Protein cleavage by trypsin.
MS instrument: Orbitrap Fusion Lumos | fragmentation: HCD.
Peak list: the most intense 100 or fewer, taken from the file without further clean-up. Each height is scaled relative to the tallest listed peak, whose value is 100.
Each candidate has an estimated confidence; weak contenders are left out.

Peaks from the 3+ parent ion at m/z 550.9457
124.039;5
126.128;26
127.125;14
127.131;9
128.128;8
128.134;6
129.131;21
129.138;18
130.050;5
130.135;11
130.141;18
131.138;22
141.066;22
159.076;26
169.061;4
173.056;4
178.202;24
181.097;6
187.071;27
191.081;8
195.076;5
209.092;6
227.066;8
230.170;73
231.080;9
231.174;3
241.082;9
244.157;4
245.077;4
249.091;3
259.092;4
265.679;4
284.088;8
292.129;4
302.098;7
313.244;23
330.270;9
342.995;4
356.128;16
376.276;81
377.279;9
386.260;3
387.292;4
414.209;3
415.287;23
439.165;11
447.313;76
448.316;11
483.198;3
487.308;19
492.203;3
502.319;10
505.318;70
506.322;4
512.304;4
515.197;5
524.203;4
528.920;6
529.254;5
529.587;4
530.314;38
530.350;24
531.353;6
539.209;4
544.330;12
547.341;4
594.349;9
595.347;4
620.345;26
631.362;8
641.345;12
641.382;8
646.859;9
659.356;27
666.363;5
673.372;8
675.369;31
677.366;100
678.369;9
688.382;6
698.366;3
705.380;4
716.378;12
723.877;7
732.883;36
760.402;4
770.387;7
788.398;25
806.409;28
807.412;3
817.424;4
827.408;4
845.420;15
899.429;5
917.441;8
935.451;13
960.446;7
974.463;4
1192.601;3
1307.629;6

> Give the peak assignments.
y1 +K[TMT6plex] 376.276; y2 +E 505.318; y3 +D 620.345; y4 +G 677.366; y5 +E 806.409; y6 +E 935.451; y7^2 +K[TMT6plex] 646.859; y8^2 +G 675.369; y9^2 +D 732.883; b2 +GE 187.071; b3 +D 302.098; b5 +GK[TMT6plex] 716.378; b6 +E 845.420; b7 +E 974.463; y2-H2O 487.308; y2-H2O^2 244.157; y4-H2O 659.356; y5-H2O 788.398; y6-H2O 917.441; y8-H2O^2 666.363; y9-H2O^2 723.877; b2-H2O 169.061; b3-H2O 284.088; b5-H2O 698.366; b6-H2O 827.408; b6-H2O^2 414.209; a2 159.076; a5 688.382; a6 817.424; internal-DG 173.056; internal-ED-H2O 227.066; internal-EE-H2O 241.082; internal-ED 245.077; internal-EE 259.092; internal-GK[TMT6plex]-CO 387.292; internal-GK[TMT6plex] 415.287; internal-DGK[TMT6plex] 530.314; internal-GK[TMT6plex]E 544.330; internal-GK[TMT6plex]EE 673.372; whole tag 230.170; tag reporter 126.128; tag reporter 127.125; tag reporter 127.131; tag reporter 128.128; tag reporter 128.134; tag reporter 129.131; tag reporter 129.138; tag reporter 130.135; tag reporter 130.141; tag reporter 131.138; whole tag+i 231.174; y1+i 377.279; y2+i 506.322; y4+i 678.369; y5+i 807.412

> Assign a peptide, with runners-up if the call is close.
GEDGK[TMT6plex]EEGDEK[TMT6plex]
Probability correct: 99%

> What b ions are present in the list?
b2, b3, b5, b6 and b7.

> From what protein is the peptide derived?
High mobility group nucleosome-binding domain-containing protein 5 (Hmgn5, Q9JL35), residues 185 to 195.

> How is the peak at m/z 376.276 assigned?
mz=376.276; ion=y1; description=the last residue (K), charge 1+